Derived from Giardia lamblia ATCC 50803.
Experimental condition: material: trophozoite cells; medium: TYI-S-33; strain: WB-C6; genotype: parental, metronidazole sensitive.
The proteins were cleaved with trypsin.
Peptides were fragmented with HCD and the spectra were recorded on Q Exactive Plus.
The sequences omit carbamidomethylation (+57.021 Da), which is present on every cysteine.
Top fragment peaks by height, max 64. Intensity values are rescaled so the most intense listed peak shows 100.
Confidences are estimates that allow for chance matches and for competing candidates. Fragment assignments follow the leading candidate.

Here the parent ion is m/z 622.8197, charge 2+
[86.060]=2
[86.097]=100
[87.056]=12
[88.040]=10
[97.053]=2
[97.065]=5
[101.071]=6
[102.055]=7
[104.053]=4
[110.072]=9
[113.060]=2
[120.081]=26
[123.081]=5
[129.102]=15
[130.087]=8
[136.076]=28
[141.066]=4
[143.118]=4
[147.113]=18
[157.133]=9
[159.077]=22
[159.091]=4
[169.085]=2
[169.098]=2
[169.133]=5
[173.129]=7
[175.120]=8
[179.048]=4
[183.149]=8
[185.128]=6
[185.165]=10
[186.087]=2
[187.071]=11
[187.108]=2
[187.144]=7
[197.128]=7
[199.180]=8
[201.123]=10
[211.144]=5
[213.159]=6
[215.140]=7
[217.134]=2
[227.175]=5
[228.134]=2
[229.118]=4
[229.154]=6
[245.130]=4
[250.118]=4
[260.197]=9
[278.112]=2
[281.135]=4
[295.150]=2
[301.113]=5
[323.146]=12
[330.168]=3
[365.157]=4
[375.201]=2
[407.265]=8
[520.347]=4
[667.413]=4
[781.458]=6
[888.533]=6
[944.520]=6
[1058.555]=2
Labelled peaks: imm. L/I = 86.10 | imm. N = 87.06 | a_1 = 88.04 | imm. F = 120.08 | y_1-H2O = 129.10 | y_1-NH3 = 130.09 | imm. Y = 136.08 | y_1 = 147.11 | a_2 = 159.08 | internal-AN = 186.09 | b_2 = 187.07 | internal-NY-CO = 250.12 | y_2 = 260.20 | internal-NY = 278.11 | b_3 = 301.11 | internal-NFL = 375.20 | y_3 = 407.27 | y_4 = 520.35 | y_5 = 667.41 | y_6 = 781.46 | y_7 = 944.52 | y_8 = 1058.56
Peptide call: DANYNFLFLK
Confidence in the match: firm, 99%
Close rivals: none
Mods: none | Molecular formula: C60H85N13O16 | Precursor mass error: +0.9 ppm | Explained intensity: 58% | Bonds covered: 8 of 9 | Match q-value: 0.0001 | From protein: ABC transporter family protein (GL50803_003470, A8BQR4) | Taxon: Giardia intestinalis